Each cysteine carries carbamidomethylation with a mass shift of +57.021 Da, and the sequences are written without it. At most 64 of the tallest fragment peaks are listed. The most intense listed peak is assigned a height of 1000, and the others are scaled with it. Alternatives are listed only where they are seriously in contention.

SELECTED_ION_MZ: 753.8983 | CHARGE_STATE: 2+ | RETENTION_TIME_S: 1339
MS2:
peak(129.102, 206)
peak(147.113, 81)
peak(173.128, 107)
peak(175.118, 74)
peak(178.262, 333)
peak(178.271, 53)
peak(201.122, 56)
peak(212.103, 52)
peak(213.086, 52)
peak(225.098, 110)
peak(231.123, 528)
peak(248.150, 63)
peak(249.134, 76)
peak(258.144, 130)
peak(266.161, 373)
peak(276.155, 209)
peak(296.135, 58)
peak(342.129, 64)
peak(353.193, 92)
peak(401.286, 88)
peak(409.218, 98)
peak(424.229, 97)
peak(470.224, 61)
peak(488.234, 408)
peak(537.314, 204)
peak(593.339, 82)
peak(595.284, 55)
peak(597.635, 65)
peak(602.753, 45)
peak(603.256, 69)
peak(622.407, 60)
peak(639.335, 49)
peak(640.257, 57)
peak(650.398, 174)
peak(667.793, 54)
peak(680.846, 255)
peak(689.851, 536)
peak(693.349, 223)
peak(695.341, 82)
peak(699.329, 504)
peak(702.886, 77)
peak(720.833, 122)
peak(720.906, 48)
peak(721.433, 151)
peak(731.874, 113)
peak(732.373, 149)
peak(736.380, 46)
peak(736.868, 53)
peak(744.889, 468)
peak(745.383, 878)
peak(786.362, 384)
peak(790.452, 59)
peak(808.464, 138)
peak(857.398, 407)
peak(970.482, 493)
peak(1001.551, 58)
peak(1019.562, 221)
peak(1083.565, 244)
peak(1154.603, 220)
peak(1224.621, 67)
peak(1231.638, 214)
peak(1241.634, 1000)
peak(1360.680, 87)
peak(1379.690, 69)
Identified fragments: y1-H2O (129.102), y1 (147.113), PN internal (212.103), PD internal (213.086), HS internal (225.098), b2-H2O (248.150), b2-NH3 (249.134), y2-H2O (258.144), b2 (266.161), y2 (276.155), HSA internal (296.135), PDE internal (342.129), b3 (353.193), HSAI internal (409.218), b4 (424.229), y4-H2O (470.224), y4 (488.234), b5 (537.314), b6 (650.398), b13(2+) (680.846), y13(2+) (689.851), y6 (699.329), b7 (721.433), precursor-H2O(2+) (744.889), precursor-NH3(2+) (745.383), y7 (786.362), b8-H2O (790.452), b8 (808.464), y8 (857.398), y9 (970.482), b10-H2O (1001.551), b10 (1019.562), y10 (1083.565), y11 (1154.603), b12 (1231.638), y12 (1241.634), b13 (1360.680)
Matches: {"KHSAILASPNPDEK": "confident, 99%"}
Modifications: none
Calculated monoisotopic mass: 1505.7838 Da
Mass error: -1.2 ppm
Bond coverage: 11 of 13
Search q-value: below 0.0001
Source protein: Syntaxin-1A (STX1A, A0A096MXE1)
Protein positions: 57-70

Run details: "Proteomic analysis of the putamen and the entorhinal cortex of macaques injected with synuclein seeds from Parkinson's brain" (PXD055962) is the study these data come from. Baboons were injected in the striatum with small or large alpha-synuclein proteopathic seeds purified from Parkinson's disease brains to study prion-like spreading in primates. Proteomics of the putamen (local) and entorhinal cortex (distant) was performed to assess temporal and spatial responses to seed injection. Sample conditions: organism: Papio (baboon). Digestion was done with trypsin. Acquired on Orbitrap Fusion Lumos with HCD.